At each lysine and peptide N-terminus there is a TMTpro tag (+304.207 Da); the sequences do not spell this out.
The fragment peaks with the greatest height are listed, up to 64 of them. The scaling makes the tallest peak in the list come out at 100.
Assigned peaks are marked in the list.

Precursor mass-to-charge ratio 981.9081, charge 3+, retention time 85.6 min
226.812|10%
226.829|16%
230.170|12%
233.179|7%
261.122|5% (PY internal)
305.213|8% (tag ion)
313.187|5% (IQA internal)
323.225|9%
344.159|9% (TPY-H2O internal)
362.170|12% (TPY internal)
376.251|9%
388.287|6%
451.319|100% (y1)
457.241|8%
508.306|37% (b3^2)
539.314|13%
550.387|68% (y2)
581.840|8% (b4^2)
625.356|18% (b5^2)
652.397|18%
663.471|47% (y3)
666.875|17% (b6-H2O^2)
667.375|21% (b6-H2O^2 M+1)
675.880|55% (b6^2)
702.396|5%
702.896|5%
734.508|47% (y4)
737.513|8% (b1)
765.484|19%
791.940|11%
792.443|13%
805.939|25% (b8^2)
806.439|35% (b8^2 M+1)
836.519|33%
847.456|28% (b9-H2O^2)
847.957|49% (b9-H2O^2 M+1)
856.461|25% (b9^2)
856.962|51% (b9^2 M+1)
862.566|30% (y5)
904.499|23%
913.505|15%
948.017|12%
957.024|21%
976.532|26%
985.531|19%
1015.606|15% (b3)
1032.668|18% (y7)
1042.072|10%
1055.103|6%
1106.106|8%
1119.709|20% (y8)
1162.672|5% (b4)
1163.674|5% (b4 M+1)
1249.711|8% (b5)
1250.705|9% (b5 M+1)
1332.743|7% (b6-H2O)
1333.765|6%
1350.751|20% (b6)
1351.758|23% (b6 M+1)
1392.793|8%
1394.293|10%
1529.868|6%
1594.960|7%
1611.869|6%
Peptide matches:
#1 KYDFSTPYTISGIQALVK	almost certain, 99%
Formula: C119[13C]21H222N24[15N]6O37
Mass error: +2.9 ppm
Cleavages seen: 14 of 17
Observed mass: 2942.702 Da
Residues the ladder does not order: Y2-D3, P7-Y8, G12-I13

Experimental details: Cleaved with trypsin. The mass spectrometer used for acquisition was Orbitrap Fusion Lumos.